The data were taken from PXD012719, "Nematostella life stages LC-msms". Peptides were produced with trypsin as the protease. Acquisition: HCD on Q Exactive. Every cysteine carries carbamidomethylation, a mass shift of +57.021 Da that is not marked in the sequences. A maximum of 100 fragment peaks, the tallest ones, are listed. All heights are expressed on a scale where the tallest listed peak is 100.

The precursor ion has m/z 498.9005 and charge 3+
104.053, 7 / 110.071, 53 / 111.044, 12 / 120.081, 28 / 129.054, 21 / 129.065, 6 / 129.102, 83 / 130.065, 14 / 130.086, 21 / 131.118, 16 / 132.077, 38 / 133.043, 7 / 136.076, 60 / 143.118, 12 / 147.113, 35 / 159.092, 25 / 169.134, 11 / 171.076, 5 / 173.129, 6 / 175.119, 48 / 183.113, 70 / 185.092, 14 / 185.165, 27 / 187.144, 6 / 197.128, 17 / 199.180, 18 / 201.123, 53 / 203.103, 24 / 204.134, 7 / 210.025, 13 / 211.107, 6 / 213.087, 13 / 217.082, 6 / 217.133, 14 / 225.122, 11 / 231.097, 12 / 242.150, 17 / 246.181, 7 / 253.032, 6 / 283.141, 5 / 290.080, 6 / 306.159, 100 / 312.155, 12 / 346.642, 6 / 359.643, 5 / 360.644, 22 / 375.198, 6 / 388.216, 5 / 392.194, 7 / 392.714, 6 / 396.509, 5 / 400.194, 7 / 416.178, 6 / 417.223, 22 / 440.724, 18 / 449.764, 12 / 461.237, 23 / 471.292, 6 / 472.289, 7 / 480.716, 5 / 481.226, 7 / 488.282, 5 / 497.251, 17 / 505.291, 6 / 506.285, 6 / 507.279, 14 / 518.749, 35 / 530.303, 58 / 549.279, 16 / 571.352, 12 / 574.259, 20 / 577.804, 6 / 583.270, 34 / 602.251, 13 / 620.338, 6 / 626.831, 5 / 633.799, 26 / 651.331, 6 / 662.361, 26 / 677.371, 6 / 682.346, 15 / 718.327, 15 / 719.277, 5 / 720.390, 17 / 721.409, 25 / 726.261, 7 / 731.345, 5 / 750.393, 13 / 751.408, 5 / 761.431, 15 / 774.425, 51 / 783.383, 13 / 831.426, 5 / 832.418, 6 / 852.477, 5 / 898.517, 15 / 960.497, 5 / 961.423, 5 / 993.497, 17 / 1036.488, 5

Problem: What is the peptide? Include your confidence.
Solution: EVTEDCVIKDMR
Reliability: 99%

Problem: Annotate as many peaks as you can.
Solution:
m/z 175.12: y1
m/z 306.16: y2
m/z 549.28: y4
m/z 662.36: y5
m/z 761.43: y6
m/z 461.24: y7++
m/z 1036.49: y8
m/z 518.75: y8++
m/z 583.27: y9++
m/z 633.80: y10++
m/z 574.26: y9-H2O++
m/z 211.11: b2-H2O
m/z 312.16: b3-H2O
m/z 201.12: a2
m/z 104.05: imm. M
m/z 133.04: imm. C(cam)

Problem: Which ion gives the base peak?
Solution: That peak, m/z 306.159, is y2: the last 2 residues (MR), charge 1+.

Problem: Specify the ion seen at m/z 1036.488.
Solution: The ion observed at m/z 1036.488 is y8. It represents the last 8 residues (DCVIKDMR), charge 1+.